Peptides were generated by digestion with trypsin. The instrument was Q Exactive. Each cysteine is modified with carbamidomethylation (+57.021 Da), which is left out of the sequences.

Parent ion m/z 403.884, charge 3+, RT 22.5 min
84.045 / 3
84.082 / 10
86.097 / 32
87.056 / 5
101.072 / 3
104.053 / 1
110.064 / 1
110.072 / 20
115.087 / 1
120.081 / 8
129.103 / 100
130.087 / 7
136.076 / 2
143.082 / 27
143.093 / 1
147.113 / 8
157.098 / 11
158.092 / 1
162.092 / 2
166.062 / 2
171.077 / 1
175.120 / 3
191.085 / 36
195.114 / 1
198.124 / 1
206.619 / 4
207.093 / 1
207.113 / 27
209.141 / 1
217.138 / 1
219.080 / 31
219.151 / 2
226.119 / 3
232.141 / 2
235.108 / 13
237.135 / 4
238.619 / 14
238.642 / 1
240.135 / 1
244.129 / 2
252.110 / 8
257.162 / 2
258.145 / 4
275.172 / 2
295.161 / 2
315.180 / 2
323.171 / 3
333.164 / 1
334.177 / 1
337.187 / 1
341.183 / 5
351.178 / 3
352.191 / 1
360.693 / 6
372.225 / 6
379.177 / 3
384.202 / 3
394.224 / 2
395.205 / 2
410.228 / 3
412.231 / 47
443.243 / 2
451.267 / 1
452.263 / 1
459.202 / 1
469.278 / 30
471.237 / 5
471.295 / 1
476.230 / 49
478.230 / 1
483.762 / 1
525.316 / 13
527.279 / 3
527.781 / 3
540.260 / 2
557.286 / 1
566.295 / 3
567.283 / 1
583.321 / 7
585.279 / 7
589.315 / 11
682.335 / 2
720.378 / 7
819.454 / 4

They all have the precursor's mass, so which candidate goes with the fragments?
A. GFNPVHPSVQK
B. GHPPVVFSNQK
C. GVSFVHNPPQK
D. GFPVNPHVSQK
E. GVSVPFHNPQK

C, peptide GVSFVHNPPQK. b and y ions with a match: 2 for A, 3 for B, 13 for C, 2 for D and 7 for E.

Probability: 0.99
What each peak is: 147.113 (y1) | 275.172 (y2) | 372.225 (y3) | 469.278 (y4) | 583.321 (y5) | 720.378 (y6) | 360.693 (y6^2) | 819.454 (y7) | 410.228 (y7^2) | 483.762 (y8^2) | 527.279 (y9^2) | 157.098 (b2) | 244.129 (b3) | 130.087 (y1-NH3) | 257.162 (y2-H2O) | 258.145 (y2-NH3) | 451.267 (y4-H2O) | 566.295 (y5-NH3) | 226.119 (b3-H2O) | 129.103 (a2) | 323.171 (internal PPQ) | 334.177 (internal VSF) | 351.178 (internal VHN) | 384.202 (internal FVH) | 471.237 (internal SFVH) | 84.045 (Q-NH3 immonium) | 84.082 (K-NH3 immonium) | 87.056 (N immonium) | 101.072 (Q immonium) | 110.072 (H immonium) | 120.081 (F immonium) | 527.781 (y9^2 M+1)